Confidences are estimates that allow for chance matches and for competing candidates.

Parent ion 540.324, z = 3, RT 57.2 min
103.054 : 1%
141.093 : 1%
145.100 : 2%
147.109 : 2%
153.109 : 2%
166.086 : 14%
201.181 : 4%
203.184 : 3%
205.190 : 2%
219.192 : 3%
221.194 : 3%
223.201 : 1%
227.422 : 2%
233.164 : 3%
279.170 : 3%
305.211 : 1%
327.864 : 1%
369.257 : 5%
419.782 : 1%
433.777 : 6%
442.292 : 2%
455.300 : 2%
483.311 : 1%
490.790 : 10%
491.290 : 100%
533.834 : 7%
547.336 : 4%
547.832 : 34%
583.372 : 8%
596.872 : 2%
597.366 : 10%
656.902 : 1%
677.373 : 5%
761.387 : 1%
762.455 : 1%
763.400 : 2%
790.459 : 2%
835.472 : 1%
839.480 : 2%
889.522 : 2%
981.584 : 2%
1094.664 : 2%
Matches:
  [iTRAQ8plex]-K[iTRAQ8plex]EDLVFIF (confidence 0.99)
Mods: an iTRAQ 8-plex tag on the N-terminus and an iTRAQ 8-plex tag on K1
Molecular formula: C64[13C]14H123N15[15N]2O19
Theoretical neutral mass: 1617.9592 Da
Cleavage: one end was not made by the enzyme
Residues the ladder does not order: none
Annotated peaks:
- 166.086: y_1
- 279.170: y_2
- 369.257: b_1(2+)
- 433.777: b_2(2+)
- 981.584: b_3
- 491.290: b_3(2+)
- 1094.664: b_4
- 547.832: b_4(2+)
- 597.366: b_5(2+)
- 305.211: intact tag

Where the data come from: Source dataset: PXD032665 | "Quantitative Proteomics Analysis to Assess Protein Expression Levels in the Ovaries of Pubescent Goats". Sample from Capra hircus. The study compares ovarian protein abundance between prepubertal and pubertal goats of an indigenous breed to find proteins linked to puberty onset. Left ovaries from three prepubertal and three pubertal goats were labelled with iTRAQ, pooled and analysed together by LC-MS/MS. Sample conditions: strain: Anhui white goat; material: ovary; itraq mix: prepubertal and pubertal ovaries. Protease: trypsin. Tandem mass spectra were obtained on Q Exactive HF.